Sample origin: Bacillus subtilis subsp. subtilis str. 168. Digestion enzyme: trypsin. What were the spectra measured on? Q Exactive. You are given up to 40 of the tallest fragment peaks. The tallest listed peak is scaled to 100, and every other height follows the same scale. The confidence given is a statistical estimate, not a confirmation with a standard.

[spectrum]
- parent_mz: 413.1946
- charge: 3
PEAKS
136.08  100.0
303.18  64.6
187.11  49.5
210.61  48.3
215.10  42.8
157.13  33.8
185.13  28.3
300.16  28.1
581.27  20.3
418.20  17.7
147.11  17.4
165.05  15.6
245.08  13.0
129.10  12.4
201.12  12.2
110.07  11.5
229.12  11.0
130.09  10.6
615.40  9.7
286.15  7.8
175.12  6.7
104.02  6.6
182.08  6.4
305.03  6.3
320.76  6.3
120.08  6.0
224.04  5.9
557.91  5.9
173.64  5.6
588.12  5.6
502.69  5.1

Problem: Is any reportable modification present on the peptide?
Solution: No modifications to list.

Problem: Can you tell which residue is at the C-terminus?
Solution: Residue: arginine (R).

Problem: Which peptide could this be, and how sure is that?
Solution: DVVDEVYDQR, probability 0.99

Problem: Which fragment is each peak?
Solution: 136.08 (Y immonium), 175.12 (y1), 187.11 (a2), 201.12 (internal-EV-28), 215.10 (b2), 229.12 (internal-EV), 245.08 (internal-DE), 286.15 (y2-17), 303.18 (y2), 418.20 (y3), 581.27 (y4)

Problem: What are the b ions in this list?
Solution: b2.

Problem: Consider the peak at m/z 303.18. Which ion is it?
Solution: The ion y2 accounts for m/z 303.18: the last 2 residues (QR), charge 1+.

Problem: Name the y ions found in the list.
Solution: y1, y2, y3 and y4.